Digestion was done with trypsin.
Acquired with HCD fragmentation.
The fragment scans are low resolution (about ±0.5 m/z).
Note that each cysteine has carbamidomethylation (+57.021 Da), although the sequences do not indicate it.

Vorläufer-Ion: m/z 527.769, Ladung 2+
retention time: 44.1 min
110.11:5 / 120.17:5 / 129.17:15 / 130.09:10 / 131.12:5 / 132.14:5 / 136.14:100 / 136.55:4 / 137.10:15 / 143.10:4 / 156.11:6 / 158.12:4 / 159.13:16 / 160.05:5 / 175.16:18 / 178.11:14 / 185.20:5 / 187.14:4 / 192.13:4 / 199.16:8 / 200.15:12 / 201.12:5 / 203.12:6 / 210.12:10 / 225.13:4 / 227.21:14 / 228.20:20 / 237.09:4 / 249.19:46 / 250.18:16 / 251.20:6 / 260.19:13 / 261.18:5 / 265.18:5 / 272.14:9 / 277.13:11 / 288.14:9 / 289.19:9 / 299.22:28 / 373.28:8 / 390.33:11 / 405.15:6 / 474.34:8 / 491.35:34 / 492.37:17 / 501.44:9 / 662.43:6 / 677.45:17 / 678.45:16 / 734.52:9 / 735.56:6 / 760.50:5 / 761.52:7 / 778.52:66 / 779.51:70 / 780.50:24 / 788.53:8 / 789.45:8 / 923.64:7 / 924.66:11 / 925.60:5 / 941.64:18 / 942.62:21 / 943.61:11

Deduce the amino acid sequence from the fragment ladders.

The uncharged mass of the precursor at m/z 527.769 (2+) is 1053.523 Da.

y-ion series, C-terminus onward, starting at 19.018 (water plus a proton):
y1 175.16: +156.14 = R
y2 289.19: +114.03 = N
y3 390.33: +101.14 = T
y4 491.35: +101.02 = T
y5 677.45: +186.10 = W
y6 778.52: +101.07 = T
y7 941.64: +163.12 = Y
From the last y ion to the whole peptide (MH+): 112.89 = L/I

The spectrum is assigned to IYTWTTNR, calculated mass 1053.524 Da. The masses do not tell L from I, so that choice is not read from the ladders.

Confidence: almost certain
Peak identities:
136.14: immonium Y
778.52: y6
249.19: a2
491.35: y4
175.16: y1
941.64: y7
677.45: y5
159.13: immonium W
277.13: b2
390.33: y3
289.19: y2
272.14: y2-NH3
474.34: y4-NH3
373.28: y3-NH3
761.52: y6-NH3
923.64: y7-H2O
760.50: y6-H2O
158.12: y1-NH3